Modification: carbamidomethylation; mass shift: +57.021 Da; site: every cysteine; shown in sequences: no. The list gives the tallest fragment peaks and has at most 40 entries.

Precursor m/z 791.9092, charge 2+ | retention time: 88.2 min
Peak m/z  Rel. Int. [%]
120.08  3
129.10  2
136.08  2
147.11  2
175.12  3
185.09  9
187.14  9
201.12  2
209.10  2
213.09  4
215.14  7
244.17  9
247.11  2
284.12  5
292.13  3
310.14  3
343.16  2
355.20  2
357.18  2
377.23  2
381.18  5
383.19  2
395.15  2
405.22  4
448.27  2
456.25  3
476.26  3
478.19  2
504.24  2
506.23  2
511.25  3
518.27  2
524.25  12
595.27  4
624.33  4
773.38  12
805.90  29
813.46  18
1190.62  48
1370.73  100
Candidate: DPPADVQLFQEVPK (90%)
PTMs: none
Bonds covered: 6 of 13
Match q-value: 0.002
Protein: Xanthine dehydrogenase/oxidase (XDH, P47989)
Location: 553-566
Species: Homo sapiens
Assignments: 1370.73 y12 | 244.17 y2 | 185.09 a2 | 284.12 internal PAD | 381.18 b4 | 624.33 internal PADVQL | 213.09 b2 | 595.27 b6 | 456.25 internal DVQL | 310.14 b3 | 511.25 internal PADVQ | 120.08 Imm-F | 292.13 b3-H2O | 383.19 internal PADV | 478.19 b5-H2O | 343.16 internal DVQ | 129.10 y1-H2O | 357.18 internal QEV | 147.11 y1

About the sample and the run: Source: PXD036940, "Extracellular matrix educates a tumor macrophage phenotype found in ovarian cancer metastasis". Sample from Homo sapiens. The sample: clinical group: ovarian cancer metastasis; extract: ECM enrichment, urea solubilization, trypsin digest. The peptides result from digestion with trypsin. MS/MS acquired on Q Exactive.